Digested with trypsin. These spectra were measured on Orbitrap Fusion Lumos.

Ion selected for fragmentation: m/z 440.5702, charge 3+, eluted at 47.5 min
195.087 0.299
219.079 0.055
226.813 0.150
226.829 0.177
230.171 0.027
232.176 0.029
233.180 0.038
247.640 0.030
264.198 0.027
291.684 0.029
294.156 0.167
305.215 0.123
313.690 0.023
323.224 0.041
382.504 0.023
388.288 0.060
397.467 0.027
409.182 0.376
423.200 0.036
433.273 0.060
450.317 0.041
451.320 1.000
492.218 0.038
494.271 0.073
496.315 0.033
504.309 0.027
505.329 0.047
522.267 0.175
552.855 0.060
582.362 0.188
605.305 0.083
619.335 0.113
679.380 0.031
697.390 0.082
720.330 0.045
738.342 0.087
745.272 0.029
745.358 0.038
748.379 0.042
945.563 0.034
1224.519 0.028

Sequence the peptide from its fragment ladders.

The precursor ion (m/z 440.5702, charge 3+) has a neutral mass of 1318.689 Da.

y ladder from the C-terminus, baseline water + proton = 19.018:
y1 451.320: +432.302 = K(+304.21)
y2 582.362: +131.042 = M
y3 697.390: +115.028 = D
Last y ion to whole peptide (MH+): 622.31 = residues not identified by this step

b-ion series, N-terminus onward, starting at 1.007 (a proton):
b2 195.087: +194.080 = perhaps G + H (order unknown)
b3 294.156: +99.069 = V
b4 409.182: +115.026 = D
b5 522.267: +113.085 = L/I
b7 738.342: +216.075 = perhaps C + L/I, or D + T, or E + S (order unknown)
Step from the final b ion to the whole peptide (MH+ - H2O): 563.34 = perhaps K(+304.21) + M (order unknown)

b 522.267 plus y 697.390 differs from the neutral mass plus two protons by 101.05 = T

Together the steps give <gap 194.080>VDLTDMK(+304.21), with each open stretch written as its mass. L = Leu or Ile.

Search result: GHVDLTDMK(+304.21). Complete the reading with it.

- GH: calculated 194.080, observed 194.080
Whole peptide: calculated 1318.688 Da, measured 1318.689.

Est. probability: 0.99
Assignments:
  195.087 b2
  291.684 y2++
  294.156 b3
  305.215 cleaved tag
  409.182 b4
  451.320 y1
  494.271 a5
  522.267 b5
  582.362 y2
  605.305 b6-H2O
  679.380 y3-H2O
  697.390 y3
  720.330 b7-H2O
  738.342 b7